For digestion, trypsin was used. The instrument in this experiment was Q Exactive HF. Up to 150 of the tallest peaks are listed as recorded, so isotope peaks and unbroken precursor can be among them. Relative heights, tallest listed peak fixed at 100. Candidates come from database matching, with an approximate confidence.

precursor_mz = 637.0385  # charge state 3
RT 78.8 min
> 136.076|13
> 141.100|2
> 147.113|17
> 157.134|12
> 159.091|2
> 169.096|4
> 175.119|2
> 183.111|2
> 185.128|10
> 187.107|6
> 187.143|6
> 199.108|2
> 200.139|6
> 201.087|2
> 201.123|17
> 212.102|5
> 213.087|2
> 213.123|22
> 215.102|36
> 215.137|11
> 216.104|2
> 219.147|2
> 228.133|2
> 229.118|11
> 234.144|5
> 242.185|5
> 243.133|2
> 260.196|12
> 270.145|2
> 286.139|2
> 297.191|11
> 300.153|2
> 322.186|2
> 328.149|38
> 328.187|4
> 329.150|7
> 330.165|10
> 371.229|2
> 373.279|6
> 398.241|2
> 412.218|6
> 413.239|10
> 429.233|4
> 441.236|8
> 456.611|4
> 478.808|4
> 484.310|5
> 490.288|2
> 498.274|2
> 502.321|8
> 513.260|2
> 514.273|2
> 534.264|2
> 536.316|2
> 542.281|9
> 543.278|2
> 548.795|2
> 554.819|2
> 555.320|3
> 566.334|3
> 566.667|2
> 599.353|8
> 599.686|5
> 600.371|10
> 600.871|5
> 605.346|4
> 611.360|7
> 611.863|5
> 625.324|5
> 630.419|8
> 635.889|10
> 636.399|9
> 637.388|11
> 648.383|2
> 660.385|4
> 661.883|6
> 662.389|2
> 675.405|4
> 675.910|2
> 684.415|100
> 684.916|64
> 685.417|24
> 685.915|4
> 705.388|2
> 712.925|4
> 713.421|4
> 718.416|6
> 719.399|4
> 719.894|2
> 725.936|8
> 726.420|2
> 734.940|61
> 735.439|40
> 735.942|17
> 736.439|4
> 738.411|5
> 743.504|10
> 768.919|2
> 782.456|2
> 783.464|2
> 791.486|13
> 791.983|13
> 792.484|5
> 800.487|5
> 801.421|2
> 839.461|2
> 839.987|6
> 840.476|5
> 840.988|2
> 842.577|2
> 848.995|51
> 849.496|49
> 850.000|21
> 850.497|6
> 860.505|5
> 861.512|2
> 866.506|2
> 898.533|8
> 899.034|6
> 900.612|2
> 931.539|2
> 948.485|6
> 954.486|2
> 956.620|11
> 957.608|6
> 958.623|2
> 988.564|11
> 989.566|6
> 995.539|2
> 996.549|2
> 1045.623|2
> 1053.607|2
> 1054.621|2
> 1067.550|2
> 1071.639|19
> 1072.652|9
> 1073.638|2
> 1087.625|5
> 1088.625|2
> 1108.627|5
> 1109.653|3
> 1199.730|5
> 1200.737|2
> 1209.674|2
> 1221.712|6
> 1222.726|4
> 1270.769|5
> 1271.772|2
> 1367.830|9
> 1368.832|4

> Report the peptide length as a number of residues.
The peptide is 18 residues long.

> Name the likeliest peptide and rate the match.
{"[+42.0106]-AVDITPAKDGGVLKEILK": "high"}

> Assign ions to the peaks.
141.100 -> int(PA-CO); 147.113 -> y1; 169.096 -> int(PA); 185.128 -> a2; 187.107 -> int(VD-CO); 187.143 -> y3²⁺; 199.108 -> int(TP); 200.139 -> int(AK); 201.123 -> int(DI-CO); 213.123 -> b2; 215.102 -> int(VD); 215.137 -> int(IT); 216.104 -> int(VD) 13C; 229.118 -> int(DI); 242.185 -> y2-H2O; 243.133 -> int(EI); 260.196 -> y2; 270.145 -> int(TPA); 297.191 -> int(PAK); 300.153 -> a3; 328.149 -> b3; 328.187 -> int(VDI); 329.150 -> b3 13C; 330.165 -> int(DIT); 371.229 -> int(LKE); 373.279 -> y3; 398.241 -> int(TPAK); 412.218 -> int(PAKD); 413.239 -> a4; 429.233 -> int(VDIT); 441.236 -> b4; 478.808 -> y9²⁺; 484.310 -> y4-H2O; 502.321 -> y4; 534.264 -> b11²⁺; 536.316 -> y10²⁺; 542.281 -> b5; 566.334 -> y16³⁺; 566.667 -> y16³⁺ 13C; 599.353 -> y17³⁺; 599.686 -> y17³⁺ 13C; 600.371 -> y11²⁺; 600.871 -> y11²⁺ 13C; 630.419 -> y5; 675.405 -> y13-H2O²⁺; 675.910 -> y13-H2O²⁺ 13C; 684.415 -> y13²⁺; 684.916 -> y13²⁺ 13C; 685.417 -> y13²⁺ 13C2; 685.915 -> y13²⁺ 13C3; 725.936 -> y14-H2O²⁺; 726.420 -> y14-NH3²⁺; 734.940 -> y14²⁺; 735.439 -> y14²⁺ 13C; 735.942 -> y14²⁺ 13C2; 736.439 -> y14²⁺ 13C3; 743.504 -> y6; 768.919 -> b15²⁺; 791.486 -> y15²⁺; 791.983 -> y15²⁺ 13C; 792.484 -> y15²⁺ 13C2; 839.987 -> y16-H2O²⁺; 840.476 -> y16-NH3²⁺; 842.577 -> y7; 848.995 -> y16²⁺; 849.496 -> y16²⁺ 13C; 850.000 -> y16²⁺ 13C2; 850.497 -> y16²⁺ 13C3; 898.533 -> y17²⁺; 899.034 -> y17²⁺ 13C; 956.620 -> y9; 1067.550 -> b11; 1071.639 -> y10; 1072.652 -> y10 13C; 1199.730 -> y11; 1200.737 -> y11 13C; 1270.769 -> y12; 1271.772 -> y12 13C; 1367.830 -> y13; 1368.832 -> y13 13C
Probable second peptide in the scan: AIVGASLTDILAK, charge 2, m/z 636.38; its peaks: 713.421 -> b8; 860.505 -> y8; 931.539 -> y9; 988.564 -> y10